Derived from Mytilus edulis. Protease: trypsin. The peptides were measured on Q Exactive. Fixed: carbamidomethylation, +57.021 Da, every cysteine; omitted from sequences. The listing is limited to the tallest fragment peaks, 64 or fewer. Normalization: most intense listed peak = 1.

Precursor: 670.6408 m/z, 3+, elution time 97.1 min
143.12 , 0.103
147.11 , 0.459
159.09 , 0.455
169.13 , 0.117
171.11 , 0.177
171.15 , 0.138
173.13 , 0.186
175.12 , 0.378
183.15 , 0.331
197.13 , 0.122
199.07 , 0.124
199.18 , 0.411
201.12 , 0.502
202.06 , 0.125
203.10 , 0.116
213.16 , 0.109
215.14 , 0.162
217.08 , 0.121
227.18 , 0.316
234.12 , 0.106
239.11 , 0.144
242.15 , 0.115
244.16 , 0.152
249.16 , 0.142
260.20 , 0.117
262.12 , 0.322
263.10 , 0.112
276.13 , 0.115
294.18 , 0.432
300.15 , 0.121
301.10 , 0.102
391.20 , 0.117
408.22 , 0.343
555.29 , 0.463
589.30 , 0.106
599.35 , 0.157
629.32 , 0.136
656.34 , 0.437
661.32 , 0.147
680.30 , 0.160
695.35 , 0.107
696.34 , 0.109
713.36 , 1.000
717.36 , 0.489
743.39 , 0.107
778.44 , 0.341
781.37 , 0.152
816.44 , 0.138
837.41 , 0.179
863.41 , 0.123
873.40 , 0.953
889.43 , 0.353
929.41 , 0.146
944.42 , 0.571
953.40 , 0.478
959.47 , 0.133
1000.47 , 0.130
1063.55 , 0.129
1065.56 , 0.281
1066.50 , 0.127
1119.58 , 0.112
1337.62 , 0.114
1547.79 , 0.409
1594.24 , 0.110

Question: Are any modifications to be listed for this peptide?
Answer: Nope.

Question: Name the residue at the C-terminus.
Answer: Lysine [K].

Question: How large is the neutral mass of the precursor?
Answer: First m/z − 1.00728, then × 3: 2008.901 Da.

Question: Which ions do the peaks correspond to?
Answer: 147.11 y1+ +K; 294.18 y2+ +F; 408.22 y3+ +N; 555.29 y4+ +F; 656.34 y5+ +T; 713.36 y6+ +G; 873.40 y7+ +C; 944.42 y8+ +A; 680.30 b5+; 953.40 b8+ +TDG; 391.20 y3-NH3+; 695.35 y6-H2O+; 242.15 int GLA

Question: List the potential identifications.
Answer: YKDCLTDGLACGTFNFK, probability 99%

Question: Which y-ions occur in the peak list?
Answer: y1, y2, y3, y4, y5, y6, y7 and y8.

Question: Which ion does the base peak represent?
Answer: m/z 713.36 is y6+: the last 6 residues (GTFNFK), charge 1+.